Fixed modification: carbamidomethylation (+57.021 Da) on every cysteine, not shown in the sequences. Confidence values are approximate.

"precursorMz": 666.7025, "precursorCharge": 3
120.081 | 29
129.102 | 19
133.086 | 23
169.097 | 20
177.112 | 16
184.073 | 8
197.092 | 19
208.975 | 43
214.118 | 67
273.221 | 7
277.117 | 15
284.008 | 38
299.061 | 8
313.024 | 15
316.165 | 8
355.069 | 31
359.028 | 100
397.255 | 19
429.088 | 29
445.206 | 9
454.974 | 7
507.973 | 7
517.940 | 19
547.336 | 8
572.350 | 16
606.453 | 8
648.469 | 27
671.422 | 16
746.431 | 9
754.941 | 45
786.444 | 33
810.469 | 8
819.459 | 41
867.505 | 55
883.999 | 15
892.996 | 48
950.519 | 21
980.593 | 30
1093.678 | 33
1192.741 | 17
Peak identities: [(397.255, "y3"), (867.505, "y8"), (980.593, "y9"), (1093.678, "y10"), (547.336, "y10++"), (1192.741, "y11"), (754.941, "y14++"), (819.459, "y15++"), (892.996, "y16++"), (214.118, "b2"), (129.102, "y1-H2O"), (746.431, "y14-NH3++"), (883.999, "y16-H2O++"), (197.092, "b2-NH3"), (277.117, "internal FE"), (120.081, "immonium F")]
Best candidate: VNFETNTVLLGGLKDHLK, 0.99
PTMs: none
Chemical formula: C90H148N24O27
Calculated mass: 1997.0946 Da
Precursor error: -4.5 ppm
Share of listed intensity explained: 47%
Precursor neutral mass: 1997.086 Da
Stretches of unproven order: V1-N2, T5-T7, G11-D15, H16-K18

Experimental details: Species sampled: Homo sapiens. The peptides come from proteins digested with trypsin. The data were collected using HCD fragmentation.